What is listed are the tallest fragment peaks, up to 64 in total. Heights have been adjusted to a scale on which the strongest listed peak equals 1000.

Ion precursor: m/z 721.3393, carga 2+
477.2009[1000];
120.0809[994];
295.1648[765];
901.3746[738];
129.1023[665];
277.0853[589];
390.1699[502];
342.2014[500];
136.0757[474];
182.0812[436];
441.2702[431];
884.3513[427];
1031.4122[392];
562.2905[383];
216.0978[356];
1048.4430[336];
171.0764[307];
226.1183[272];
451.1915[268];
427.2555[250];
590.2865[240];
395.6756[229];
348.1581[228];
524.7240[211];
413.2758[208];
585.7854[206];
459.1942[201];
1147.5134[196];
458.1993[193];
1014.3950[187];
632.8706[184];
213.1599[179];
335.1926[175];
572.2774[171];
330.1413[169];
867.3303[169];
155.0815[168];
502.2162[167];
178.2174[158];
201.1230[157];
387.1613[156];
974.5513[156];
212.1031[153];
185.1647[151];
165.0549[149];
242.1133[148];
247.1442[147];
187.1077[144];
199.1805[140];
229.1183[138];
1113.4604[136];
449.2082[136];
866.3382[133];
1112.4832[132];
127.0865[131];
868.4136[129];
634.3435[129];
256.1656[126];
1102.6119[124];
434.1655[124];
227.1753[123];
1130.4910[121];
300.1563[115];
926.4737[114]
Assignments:
- 182.08: y1
- 295.16: y2
- 216.10: b2
- 330.14: b3
- 458.20: b4
- 901.37: b8
- 1048.44: b9
- 1147.51: b10
- 884.35: b8-NH3
- 1031.41: b9-NH3
- 1130.49: b10-NH3
- 120.08: F immonium
- 136.08: Y immonium
Sequence: SQNQSNNQFVLY
Probability correct: 99%
Molecular formula: C62H92N18O22 | Calculated mass: 1440.6634 Da | Precursor mass error: +0.5 ppm | Order not shown by the fragments: S1-Q2, S5-Q8

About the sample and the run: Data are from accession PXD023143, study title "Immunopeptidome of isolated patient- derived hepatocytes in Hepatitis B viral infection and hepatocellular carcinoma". Organism(s): Homo sapiens. Sample details: extract: HLA-I bound peptides (immunoprecipitation). Note that the peptides were measured with no protease digestion. MS/MS on Orbitrap Fusion Lumos, fragmentation by HCD.